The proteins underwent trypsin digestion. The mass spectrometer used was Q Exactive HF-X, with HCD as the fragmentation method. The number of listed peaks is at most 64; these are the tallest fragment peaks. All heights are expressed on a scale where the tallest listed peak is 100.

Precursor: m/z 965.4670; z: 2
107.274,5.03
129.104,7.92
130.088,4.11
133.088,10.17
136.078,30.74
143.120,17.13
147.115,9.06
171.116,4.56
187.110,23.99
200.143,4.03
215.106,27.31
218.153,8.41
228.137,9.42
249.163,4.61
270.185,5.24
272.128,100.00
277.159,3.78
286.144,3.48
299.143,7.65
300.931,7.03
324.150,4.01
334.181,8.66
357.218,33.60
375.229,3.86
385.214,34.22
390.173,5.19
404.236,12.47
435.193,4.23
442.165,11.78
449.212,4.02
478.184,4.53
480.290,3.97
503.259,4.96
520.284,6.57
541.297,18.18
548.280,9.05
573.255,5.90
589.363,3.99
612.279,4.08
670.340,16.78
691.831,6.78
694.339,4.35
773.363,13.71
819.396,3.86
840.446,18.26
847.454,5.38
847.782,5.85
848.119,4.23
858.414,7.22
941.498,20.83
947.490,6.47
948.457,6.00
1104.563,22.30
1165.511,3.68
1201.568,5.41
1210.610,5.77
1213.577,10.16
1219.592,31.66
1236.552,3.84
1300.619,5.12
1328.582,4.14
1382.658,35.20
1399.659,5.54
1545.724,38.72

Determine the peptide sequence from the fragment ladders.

Taking the precursor at m/z 965.4670 with its charge of 2+, we get a neutral mass of 1928.919 Da.

In the y series, reading runs from the C-terminus and begins at water plus a proton (19.018):
y1 147.115: +128.097 = K
y2 218.153: +71.038 = A
y3 404.236: +186.083 = W
y4 541.297: +137.061 = H
y5 670.340: +129.043 = E
y7 840.446: +170.106 = possibly A + V, or G + L/I
y8 941.498: +101.052 = T
y9 1104.563: +163.065 = Y
y10 1219.592: +115.029 = D
y11 1382.658: +163.066 = Y
y12 1545.724: +163.066 = Y
Between the last y ion and the whole peptide (MH+): 384.20 = an unread stretch

b-ion series, N-terminus onward, starting at 1.007 (a proton):
b2 215.106: +214.099 = possibly D + V
b3 272.128: +57.022 = G
b4 385.214: +113.086 = L/I
b5 548.280: +163.066 = Y

What the steps support is {214.099}GLYYDYT{170.106}EHWAK; they leave the rest open. Read L as L or I.

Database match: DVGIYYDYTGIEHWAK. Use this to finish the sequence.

DV weighs 214.095, for the gap of 214.099.
GI weighs 170.106, for the gap of 170.106.
Its calculated mass is 1928.894 Da, and the precursor gives 1928.919.

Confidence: 99%
Ions assigned: {"y1": 147.115, "y2": 218.153, "y3": 404.236, "y4": 541.297, "y5": 670.340, "y7": 840.446, "y8": 941.498, "y9": 1104.563, "y10": 1219.592, "y11": 1382.658, "y11++": 691.831, "y12": 1545.724, "y12++": 773.363, "y14++": 858.414, "b2": 215.106, "b3": 272.128, "b4": 385.214, "b5": 548.280, "y1-H2O": 129.104, "y1-NH3": 130.088, "y2-H2O": 200.143, "a2": 187.110, "a4": 357.218, "a5": 520.284, "int. GI-CO": 143.120, "int. GI": 171.116, "int. IY-CO": 249.163, "int. VGI": 270.185, "int. IY": 277.159, "int. HW": 324.150, "int. GIY": 334.181, "int. YYD": 442.165, "imm Y": 136.078}